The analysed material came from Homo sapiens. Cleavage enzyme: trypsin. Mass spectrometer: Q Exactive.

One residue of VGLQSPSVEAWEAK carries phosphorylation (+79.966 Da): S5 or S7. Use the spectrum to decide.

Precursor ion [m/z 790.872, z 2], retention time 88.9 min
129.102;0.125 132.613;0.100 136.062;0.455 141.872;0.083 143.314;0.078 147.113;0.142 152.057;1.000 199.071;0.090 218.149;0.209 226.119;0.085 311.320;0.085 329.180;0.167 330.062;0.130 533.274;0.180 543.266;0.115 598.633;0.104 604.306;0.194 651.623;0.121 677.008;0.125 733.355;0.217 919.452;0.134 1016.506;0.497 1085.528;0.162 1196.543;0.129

Looking at y8 at 919.452 and y9 at 1016.506, the match is with S5, not with S7. The peptide is VGLQS[+79.9663]PSVEAWEAK; the site is S5.

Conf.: 99%
Assigned peaks:
a2	129.10
y1	147.11
y2	218.15
y3-H2O	329.18
y4	533.27
y10-H3PO4++	543.27
y5	604.31
y6	733.36
y8	919.45
y9	1016.51
y10-H3PO4	1085.53